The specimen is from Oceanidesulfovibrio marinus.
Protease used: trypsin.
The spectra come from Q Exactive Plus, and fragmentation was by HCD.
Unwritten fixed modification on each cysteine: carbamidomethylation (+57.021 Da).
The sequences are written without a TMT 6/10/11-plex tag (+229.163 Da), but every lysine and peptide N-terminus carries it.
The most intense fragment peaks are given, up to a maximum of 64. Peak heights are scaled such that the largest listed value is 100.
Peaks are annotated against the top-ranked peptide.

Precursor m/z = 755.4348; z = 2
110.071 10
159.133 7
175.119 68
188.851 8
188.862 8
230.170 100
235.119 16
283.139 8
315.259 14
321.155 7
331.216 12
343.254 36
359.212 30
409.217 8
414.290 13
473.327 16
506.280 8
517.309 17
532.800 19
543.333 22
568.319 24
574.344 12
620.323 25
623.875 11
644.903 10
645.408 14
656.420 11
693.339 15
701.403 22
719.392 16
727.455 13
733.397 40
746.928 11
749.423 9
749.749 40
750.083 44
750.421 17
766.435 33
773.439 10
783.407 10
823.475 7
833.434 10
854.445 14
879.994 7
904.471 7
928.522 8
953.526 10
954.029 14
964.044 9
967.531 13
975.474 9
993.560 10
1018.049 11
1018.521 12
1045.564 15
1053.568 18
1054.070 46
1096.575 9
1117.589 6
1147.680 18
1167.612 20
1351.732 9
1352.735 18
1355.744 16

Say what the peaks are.
110.071 (immonium H); 175.119 (y1); 230.170 (whole tag); 315.259 (a1); 343.254 (b1); 414.290 (b2); 517.309 (y5); 532.800 (b8^2+); 543.333 (b3); 568.319 (b9^2+); 656.420 (b4); 727.455 (b5); 783.407 (y7); 854.445 (y8); 967.531 (y9); 993.560 (b7); 1096.575 (y10); 1167.612 (y11)

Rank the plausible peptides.
- LAELAHEAAVTR: secure

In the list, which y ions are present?
y1, y5, y7, y8, y9, y10 and y11.

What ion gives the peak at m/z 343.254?
Peak at m/z 343.254, assigned b1: the first residue (L), charge 1+.

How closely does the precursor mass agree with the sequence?
Expected m/z 755.4330; deviation +2.4 ppm.